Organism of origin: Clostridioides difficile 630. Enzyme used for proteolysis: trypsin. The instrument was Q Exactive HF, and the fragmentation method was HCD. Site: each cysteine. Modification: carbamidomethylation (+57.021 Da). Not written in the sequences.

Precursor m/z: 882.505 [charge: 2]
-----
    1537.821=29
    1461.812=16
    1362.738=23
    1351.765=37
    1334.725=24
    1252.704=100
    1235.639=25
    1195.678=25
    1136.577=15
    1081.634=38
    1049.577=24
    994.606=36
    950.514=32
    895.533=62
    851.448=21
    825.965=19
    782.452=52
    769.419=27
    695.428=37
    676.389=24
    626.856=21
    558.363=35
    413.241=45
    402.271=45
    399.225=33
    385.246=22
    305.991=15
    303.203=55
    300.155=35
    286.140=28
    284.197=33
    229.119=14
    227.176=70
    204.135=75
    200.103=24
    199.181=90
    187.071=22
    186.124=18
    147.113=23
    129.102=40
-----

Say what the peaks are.
y_13 = 1252.70 | a_2 = 199.18 | y_2 = 204.14 | b_2 = 227.18 | y_9 = 895.53 | y_3 = 303.20 | y_8 = 782.45 | y_4 = 402.27 | b_4 = 413.24 | y_1-H2O = 129.10 | y_11 = 1081.63 | y_7 = 695.43 | y_14 = 1351.77 | y_10 = 994.61 | internal LGE = 300.16 | y_6 = 558.36 | internal LGEV = 399.23 | b_3 = 284.20 | y_16 = 1537.82 | internal GEV = 286.14 | y_16^2 = 769.42 | y_12 = 1195.68 | y_14^2 = 676.39 | y_1 = 147.11 | b_14 = 1362.74 | y_4-NH3 = 385.25 | internal GE = 187.07 | y_13^2 = 626.86 | y_17^2 = 825.97 | y_2-H2O = 186.12 | b_15 = 1461.81 | internal EV = 229.12

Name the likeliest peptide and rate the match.
ILGEVGNSVLSHGVVVGK (secure, 99%)

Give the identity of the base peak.
The ion observed at m/z 1252.704 is y_13. It represents the last 13 residues (GNSVLSHGVVVGK), charge 1+.

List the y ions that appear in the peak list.
y1, y2, y3, y4, y6, y7, y8, y9, y10, y11, y12, y13, y14, y16 and y17.

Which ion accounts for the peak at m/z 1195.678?
The ion at m/z 1195.678 is y_12, corresponding to the last 12 residues (NSVLSHGVVVGK), charge 1+.